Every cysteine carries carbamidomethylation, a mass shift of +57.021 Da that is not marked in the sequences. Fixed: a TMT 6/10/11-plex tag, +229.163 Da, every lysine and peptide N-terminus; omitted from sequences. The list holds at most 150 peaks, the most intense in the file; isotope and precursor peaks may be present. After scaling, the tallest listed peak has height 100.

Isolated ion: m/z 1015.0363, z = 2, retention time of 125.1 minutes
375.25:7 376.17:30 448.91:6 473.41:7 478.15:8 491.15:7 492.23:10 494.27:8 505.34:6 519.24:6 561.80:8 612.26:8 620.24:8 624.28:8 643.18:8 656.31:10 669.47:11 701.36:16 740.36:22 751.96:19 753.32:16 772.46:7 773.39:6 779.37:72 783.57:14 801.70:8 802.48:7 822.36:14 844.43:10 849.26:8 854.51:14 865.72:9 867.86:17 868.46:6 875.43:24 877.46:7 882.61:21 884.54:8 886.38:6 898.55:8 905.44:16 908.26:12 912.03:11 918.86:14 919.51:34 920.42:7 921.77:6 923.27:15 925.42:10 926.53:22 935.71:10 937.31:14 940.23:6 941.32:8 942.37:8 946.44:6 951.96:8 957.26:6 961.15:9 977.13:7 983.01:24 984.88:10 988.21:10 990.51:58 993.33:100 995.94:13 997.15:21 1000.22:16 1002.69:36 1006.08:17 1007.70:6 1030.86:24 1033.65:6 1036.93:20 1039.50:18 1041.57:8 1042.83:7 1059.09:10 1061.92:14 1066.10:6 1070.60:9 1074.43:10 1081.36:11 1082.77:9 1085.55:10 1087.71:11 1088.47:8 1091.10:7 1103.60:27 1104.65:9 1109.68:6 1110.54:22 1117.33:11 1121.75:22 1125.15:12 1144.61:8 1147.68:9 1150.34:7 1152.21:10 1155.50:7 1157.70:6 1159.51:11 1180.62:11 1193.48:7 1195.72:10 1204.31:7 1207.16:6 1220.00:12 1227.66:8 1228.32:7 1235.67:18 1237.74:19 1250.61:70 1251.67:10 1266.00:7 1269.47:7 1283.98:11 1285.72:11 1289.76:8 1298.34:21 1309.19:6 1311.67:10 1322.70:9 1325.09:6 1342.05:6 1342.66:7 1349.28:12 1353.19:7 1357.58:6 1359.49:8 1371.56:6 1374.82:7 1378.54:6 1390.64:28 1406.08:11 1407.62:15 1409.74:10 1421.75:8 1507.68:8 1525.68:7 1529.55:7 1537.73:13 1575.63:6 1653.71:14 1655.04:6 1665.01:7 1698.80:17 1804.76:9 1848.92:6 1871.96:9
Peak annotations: 376.17 (y1) | 491.15 (y2) | 492.23 (b2) | 620.24 (y3) | 740.36 (b4) | 822.36 (y5) | 898.55 (a5) | 919.51 (y6) | 920.42 (y6 iso1) | 926.53 (b5) | 990.51 (y7) | 1006.08 (precursor-H2O^2) | 1039.50 (b6) | 1085.55 (y8-H2O) | 1103.60 (y8) | 1104.65 (y8 iso1) | 1110.54 (b7) | 1289.76 (y9) | 1390.64 (y10) | 1409.74 (b10) | 1537.73 (y11) | 1653.71 (b12)
Match: VYFTWLAPSDEDK
Confidence: very high, 99%
Other candidates: none close
Calculated monoisotopic mass: 2028.0610 Da; Backbone bonds with an ion: 10 of 12; Protein's organism: Homo sapiens; Observed mass: 2028.058 Da

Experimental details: The sample comes from Homo sapiens. Recorded for this sample: fraction: 2. enzyme=trypsin. Setup: Orbitrap Fusion Lumos, CID. MS2 resolution: low (0.5 m/z tolerance).